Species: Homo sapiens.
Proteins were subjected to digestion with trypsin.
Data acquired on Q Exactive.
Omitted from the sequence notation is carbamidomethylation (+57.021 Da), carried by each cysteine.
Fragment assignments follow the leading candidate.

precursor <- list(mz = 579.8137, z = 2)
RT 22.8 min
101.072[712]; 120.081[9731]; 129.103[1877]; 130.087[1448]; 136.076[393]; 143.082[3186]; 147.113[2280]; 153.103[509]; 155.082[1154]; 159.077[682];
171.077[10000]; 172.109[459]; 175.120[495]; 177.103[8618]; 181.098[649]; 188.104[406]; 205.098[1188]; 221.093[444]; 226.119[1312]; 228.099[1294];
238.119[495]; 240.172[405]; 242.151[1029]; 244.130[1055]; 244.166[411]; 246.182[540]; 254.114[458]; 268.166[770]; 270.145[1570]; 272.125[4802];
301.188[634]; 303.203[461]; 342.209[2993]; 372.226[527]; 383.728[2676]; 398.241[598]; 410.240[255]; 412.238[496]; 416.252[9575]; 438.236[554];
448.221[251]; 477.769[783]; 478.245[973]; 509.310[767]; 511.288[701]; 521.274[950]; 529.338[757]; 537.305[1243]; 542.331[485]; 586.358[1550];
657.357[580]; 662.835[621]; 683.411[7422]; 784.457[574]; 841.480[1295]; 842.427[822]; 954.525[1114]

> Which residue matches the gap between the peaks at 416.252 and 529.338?
gap=113.086; residue=leucine or isoleucine (L/I); residue mass=113.084

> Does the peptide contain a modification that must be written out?
Yes, namely oxidation on P3 and oxidation on P9.

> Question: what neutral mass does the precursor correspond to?
A neutral mass of 1157.613 Da follows from (m/z − 1.00728) × 2.

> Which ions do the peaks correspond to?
{"147.113": "y1", "246.182": "y2", "303.203": "y3", "416.252": "y4", "529.338": "y5", "586.358": "y6", "683.411": "y7", "342.209": "y7²⁺", "784.457": "y8", "841.480": "y9", "954.525": "y10", "477.769": "y10²⁺", "205.098": "b2", "129.103": "y1-H2O", "130.087": "y1-NH3", "398.241": "y4-H2O", "383.728": "y8-H2O²⁺", "412.238": "y9-H2O²⁺", "177.103": "a2", "143.082": "int P[Oxidation]G-CO", "155.082": "int PG", "159.077": "int GT", "171.077": "int P[Oxidation]G", "254.114": "int P[Oxidation]GT-H2O", "268.166": "int PGL", "270.145": "int P[Oxidation]GV", "272.125": "int P[Oxidation]GT", "438.236": "int PGLP[Oxidation]G", "537.305": "int PGLP[Oxidation]GV", "120.081": "immonium F"}

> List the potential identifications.
GFP[Oxidation]GTPGLP[Oxidation]GVK, 90%

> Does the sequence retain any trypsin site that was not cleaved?
The peptide contains none.

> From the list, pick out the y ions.
y1, y2, y3, y4, y5, y6, y7, y8, y9 and y10.

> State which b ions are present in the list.
b2.